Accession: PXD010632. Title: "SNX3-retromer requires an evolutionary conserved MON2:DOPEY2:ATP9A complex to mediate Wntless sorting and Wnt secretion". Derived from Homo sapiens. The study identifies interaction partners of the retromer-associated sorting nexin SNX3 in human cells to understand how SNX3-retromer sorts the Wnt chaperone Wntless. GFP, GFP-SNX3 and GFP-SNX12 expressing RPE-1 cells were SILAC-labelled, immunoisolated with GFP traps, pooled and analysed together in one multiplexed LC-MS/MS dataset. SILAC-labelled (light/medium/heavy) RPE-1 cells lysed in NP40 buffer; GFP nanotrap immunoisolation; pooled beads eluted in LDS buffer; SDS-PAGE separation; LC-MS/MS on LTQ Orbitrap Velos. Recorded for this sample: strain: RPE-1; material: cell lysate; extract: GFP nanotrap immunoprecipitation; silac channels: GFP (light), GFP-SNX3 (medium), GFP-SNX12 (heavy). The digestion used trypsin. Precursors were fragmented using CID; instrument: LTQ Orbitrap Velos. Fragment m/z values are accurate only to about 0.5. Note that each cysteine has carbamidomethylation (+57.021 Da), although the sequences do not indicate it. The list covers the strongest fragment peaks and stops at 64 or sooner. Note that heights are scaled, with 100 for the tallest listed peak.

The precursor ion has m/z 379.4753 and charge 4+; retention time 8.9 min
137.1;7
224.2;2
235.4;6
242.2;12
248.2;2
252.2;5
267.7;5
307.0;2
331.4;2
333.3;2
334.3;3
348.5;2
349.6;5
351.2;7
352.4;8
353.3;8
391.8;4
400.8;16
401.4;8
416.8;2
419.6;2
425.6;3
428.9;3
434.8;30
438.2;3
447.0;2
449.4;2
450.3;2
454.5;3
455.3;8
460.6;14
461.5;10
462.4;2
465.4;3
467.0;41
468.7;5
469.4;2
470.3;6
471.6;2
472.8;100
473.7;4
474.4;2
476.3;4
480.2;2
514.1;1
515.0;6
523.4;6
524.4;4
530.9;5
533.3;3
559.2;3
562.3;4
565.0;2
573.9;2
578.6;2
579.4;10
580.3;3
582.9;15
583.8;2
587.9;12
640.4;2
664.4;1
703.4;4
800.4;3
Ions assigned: y12^3+ (472.8), y11^3+ (434.8), y7^2+ (400.8), y10^2+ (582.9), y8-17^2+ (460.6), y2 (242.2), b5 (579.4), b8^2+ (455.3), y6^2+ (352.4), b3 (351.2), y1-18 (137.1), y4 (470.3), b9^2+ (523.4), y6 (703.4), b5-17 (562.3), y7 (800.4), y9^2+ (533.3), b5 iso1 (580.3), b4 (450.3), y2-18 (224.2)
Sequence: VNHVEK[Label:13C(6)15N(2)]PPK[Label:13C(6)15N(2)]VESK[Label:13C(6)15N(2)]
Probability correct: 0.99
Modified residues: a heavy SILAC label on K6, a heavy SILAC label on K9 and a heavy SILAC label on K13; Chemical formula: C48[13C]18H111N13[15N]6O20; Calculated monoisotopic mass: 1513.8679 Da; Precursor error: +2.8 ppm; Explained intensity: 58%; Cleavages seen: 10 of 12; Taxon: Homo sapiens